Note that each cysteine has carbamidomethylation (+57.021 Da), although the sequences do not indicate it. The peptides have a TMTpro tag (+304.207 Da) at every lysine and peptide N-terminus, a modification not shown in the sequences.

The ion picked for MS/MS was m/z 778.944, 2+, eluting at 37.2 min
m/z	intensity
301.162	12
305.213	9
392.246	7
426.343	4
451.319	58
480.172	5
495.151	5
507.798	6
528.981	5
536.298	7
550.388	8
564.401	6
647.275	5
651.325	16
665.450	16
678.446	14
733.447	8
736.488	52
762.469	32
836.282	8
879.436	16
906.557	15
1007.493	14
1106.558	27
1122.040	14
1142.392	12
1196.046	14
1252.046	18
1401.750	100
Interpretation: SGSDEVQVK
Probability correct: 99%
Mods: only the fixed ones
Elemental formula: C54[13C]14H115N13[15N]4O23
Backbone bonds with an ion: 6 of 8
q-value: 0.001
From protein: Complement C3 (C3, Q2UVX4)
Location: 1569-1577
Taxon: Bos taurus
Explained peaks:
mz,ion
305.213,cleaved tag
392.246,b1
451.319,y1
536.298,b3
550.388,y2
651.325,b4
678.446,y3
879.436,b6
906.557,y5
1007.493,b7
1106.558,b8

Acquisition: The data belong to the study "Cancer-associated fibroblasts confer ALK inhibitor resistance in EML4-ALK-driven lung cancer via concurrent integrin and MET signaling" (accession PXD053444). Material from Homo sapiens was analysed. Recorded for this sample: run type: fraction series; extract: whole proteome (no phospho-enrichment); tmt channels: vehicle (DMSO) or ALK inhibitor (AL1), monoculture or coculture with fibroblasts, 4 replicates each; fraction: 09. Proteolysis was carried out with trypsin. The instrument used was Q Exactive.